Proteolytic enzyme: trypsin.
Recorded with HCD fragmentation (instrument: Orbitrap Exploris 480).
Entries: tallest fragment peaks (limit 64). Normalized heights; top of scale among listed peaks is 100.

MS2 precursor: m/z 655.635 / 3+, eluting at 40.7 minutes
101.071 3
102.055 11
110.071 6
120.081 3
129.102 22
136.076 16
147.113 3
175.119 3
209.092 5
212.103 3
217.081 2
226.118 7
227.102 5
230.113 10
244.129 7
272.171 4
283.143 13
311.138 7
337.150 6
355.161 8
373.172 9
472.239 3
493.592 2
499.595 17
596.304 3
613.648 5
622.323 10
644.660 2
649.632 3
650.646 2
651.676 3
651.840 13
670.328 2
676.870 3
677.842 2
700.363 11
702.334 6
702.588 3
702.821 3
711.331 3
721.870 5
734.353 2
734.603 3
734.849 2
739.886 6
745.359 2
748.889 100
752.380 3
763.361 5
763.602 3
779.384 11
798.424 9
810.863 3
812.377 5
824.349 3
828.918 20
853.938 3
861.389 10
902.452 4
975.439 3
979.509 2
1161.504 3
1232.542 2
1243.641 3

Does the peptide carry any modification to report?
The answer is no.

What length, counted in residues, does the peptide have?
It has 17 residues.

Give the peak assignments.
{"147.113": "y1", "596.304": "y5", "711.331": "y6", "812.377": "y7", "975.439": "y8", "1161.504": "y10", "1232.542": "y11", "810.863": "y14++", "861.389": "y15++", "244.129": "b2", "129.102": "y1-H2O", "226.118": "b2-H2O", "227.102": "b2-NH3", "649.632": "precursor-H2O+++", "101.071": "imm(Q)", "102.055": "imm(E)", "136.076": "imm(Y)"}

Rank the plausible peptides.
  DKTMEKAGEYTDYASQK: confident

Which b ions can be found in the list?
b2.